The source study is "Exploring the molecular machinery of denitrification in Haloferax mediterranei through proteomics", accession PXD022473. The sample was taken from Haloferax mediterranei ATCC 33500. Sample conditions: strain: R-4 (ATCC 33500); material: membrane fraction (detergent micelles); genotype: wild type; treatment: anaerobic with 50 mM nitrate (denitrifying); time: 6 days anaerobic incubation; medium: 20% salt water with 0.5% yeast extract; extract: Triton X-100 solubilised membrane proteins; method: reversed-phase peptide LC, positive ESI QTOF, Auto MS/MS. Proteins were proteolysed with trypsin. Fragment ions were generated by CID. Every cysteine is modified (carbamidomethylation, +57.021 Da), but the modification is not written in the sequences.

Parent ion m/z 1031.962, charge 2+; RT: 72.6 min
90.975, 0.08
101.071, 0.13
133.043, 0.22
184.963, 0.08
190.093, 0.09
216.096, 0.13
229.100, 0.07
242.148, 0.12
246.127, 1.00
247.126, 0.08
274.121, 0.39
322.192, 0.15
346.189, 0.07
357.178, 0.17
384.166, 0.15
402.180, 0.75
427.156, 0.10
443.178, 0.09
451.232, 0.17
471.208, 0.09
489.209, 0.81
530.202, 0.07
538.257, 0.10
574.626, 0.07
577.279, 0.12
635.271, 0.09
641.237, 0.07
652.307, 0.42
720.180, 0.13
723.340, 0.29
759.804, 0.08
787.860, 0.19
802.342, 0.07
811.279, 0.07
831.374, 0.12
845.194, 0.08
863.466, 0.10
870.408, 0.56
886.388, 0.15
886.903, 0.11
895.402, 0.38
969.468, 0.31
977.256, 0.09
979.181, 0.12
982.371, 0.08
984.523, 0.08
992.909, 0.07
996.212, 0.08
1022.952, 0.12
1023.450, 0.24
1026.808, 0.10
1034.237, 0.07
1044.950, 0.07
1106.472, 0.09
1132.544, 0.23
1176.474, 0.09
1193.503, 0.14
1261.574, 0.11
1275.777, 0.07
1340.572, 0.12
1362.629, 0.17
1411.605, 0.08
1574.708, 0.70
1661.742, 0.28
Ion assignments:
322.192	y_2 +FR
451.232	y_3 +E
538.257	y_4 +S
652.307	y_5 +N
723.340	y_6 +A
870.408	y_7 +F
969.468	y_8 +V
1132.544	y_9 +Y
1261.574	y_10 +E
1362.629	y_11 +T
1574.708	y_13 +PD
787.860	y_13++
1661.742	y_14 +S
831.374	y_14++
895.402	y_15++ +Q
274.121	b_2 +CI
402.180	b_3 +Q
489.209	b_4 +S
802.342	b_7 +PDT
1193.503	b_10 +EYV
1340.572	b_11 +F
1411.605	b_12 +A
635.271	y_5-NH3
886.388	y_15-H2O++
886.903	y_15-NH3++
384.166	b_3-H2O
471.208	b_4-H2O
1176.474	b_10-NH3
133.043	a_1
246.127	a_2
1022.952	precursor-H2O++
1023.450	precursor-NH3++
216.096	internal-QS
242.148	internal-IQ
443.178	internal-PDTE
101.071	Imm-Q
ID: CIQSPDTEYVFANSEFR (0.99)
PTMs: only the fixed ones
Elemental formula: C90H131N23O31S
Explained intensity: 79%
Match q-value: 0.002
Observed mass: 2061.909 Da
Peptide ends: one end was not made by the enzyme